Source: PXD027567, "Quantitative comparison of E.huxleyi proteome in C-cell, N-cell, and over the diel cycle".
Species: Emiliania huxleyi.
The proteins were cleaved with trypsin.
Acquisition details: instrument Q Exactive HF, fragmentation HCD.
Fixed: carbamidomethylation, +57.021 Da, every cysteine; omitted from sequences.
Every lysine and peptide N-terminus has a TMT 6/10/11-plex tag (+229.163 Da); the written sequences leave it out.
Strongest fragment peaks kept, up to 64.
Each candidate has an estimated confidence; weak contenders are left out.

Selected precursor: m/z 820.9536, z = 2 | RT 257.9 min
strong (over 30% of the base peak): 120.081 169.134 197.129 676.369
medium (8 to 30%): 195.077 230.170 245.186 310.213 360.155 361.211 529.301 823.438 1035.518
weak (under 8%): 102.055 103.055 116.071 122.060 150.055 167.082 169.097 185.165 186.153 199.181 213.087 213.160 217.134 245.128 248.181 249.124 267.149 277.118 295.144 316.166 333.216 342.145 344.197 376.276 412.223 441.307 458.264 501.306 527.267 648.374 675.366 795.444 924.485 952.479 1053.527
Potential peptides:
1. MPAFFETFPVIL: secure, 99%
Elemental formula: C79[13C]4H122N13[15N]O18S
Calculated mass: 1639.8887 Da
Cleavages seen: 9 of 11
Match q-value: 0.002
Protein match: Photosystem II CP47 reaction center protein (psbB, Q4G3C5)
Taxon: Emiliania huxleyi
Fragment ions: y(2)+ (245.186), y(4)+ (441.307), b(1)+ (361.211), b(2)+ (458.264), b(3)+ (529.301), b(4)+ (676.369), b(5)+ (823.438), b(6)+ (952.479), b(7)+ (1053.527), b(7)-H2O+ (1035.518), a(1)+ (333.216), a(3)+ (501.306), a(4)+ (648.374), a(5)+ (795.444), a(6)+ (924.485), PA internal (169.097), PV-CO internal (169.134), VI-CO internal (185.165), PV internal (197.129), VI internal (213.160), FP-CO internal (217.134), FP internal (245.128), TF internal (249.124), FF-CO internal (267.149), FE internal (277.118), FF internal (295.144), PVI internal (310.213), PAF internal (316.166), FPV internal (344.197), imm(E) (102.055), imm(F) (120.081), intact tag (230.170)